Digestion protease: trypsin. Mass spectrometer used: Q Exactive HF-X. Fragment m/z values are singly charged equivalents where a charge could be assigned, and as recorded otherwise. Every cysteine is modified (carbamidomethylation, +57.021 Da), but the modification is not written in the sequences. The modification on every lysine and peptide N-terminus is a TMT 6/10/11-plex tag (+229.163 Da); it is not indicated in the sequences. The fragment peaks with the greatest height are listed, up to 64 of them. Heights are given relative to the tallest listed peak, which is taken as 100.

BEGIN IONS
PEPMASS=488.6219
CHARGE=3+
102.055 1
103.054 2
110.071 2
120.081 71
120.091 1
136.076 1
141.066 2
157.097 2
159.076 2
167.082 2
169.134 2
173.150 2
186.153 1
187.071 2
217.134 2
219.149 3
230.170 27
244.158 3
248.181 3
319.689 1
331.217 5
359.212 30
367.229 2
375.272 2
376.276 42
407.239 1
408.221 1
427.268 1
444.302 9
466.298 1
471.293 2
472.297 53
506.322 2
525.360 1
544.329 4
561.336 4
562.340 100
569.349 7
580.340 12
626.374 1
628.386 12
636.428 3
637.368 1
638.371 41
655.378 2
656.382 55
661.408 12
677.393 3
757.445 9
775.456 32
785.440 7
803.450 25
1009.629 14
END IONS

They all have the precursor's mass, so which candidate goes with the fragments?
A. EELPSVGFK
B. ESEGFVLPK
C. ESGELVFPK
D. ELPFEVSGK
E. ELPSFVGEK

E
Totals of matched b and y ions: 3 for A, 2 for B, 2 for C, 4 for D and 8 for E.

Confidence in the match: very strong, 99%
Interpreted peaks:
mz,ion
102.055,imm(E)
120.081,imm(F)
157.097,int VG
159.076,int GE-CO
187.071,int GE
230.170,tag ion
244.158,y2-H2O 2+
331.217,a1
359.212,b1
376.276,y1
444.302,a2
472.297,b2
544.329,y3-H2O
562.340,y3
569.349,b3
628.386,a4
638.371,b4-H2O
656.382,b4
661.408,y4
775.456,a5
785.440,b5-H2O
803.450,b5